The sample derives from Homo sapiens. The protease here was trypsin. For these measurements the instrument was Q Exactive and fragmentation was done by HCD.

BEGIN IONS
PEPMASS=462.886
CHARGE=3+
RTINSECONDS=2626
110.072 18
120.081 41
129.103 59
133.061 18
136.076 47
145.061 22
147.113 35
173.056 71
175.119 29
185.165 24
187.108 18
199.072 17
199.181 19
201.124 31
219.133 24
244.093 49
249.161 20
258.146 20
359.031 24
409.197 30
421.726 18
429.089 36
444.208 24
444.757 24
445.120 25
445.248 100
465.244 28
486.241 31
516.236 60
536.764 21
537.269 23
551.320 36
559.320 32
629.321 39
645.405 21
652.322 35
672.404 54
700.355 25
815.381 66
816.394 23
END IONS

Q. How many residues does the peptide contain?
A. Residues: 14.

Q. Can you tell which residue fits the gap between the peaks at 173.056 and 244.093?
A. A gap of 71.037 fits alanine (A), residue mass 71.037.

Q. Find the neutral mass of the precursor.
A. Multiplying (m/z − 1.00728) by 3 gives a neutral mass of 1385.636 Da.

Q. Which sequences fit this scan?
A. DGAATGVDAICTHR (prob. 99%)

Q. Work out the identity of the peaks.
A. 110.07: H immonium, 145.06: a2, 173.06: b2, 175.12: y1, 244.09: b3, 258.15: TGV internal, 486.24: y9^2, 516.24: y4, 536.76: y10^2, 537.27: y10^2 M+1, 629.32: y5, 700.36: y6, 815.38: y7

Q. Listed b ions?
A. b2 and b3.